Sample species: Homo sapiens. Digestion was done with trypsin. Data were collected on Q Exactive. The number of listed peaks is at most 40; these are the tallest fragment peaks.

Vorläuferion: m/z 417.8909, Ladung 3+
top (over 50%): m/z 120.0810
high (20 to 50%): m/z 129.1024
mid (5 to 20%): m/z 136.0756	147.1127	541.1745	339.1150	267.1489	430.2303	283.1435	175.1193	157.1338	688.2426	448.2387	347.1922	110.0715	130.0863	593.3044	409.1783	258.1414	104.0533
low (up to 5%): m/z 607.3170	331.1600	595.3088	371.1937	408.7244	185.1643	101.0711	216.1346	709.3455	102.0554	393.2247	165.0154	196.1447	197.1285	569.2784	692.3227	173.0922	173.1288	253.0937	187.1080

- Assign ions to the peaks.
  y1 147.1127, y3 347.1922, y4 448.2387, y5 595.3088, y6 709.3455, b2 216.1346, b3 331.1600, b4 430.2303, y1-H2O 129.1024, y1-NH3 130.0863, y2-H2O 258.1414, y6-NH3 692.3227, int. TA 173.0922, immonium E 102.0554, immonium F 120.0810

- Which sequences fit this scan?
  SKDVINFTAEK
P(correct): 99%

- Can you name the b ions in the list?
  b2, b3 and b4.

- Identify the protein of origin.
  Molybdopterin synthase catalytic subunit (MOCS2, O96007), residues 43 to 53.

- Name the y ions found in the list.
  y1, y3, y4, y5 and y6.

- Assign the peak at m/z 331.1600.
  The ion observed at m/z 331.1600 is b3. It represents the first 3 residues (SKD), charge 1+.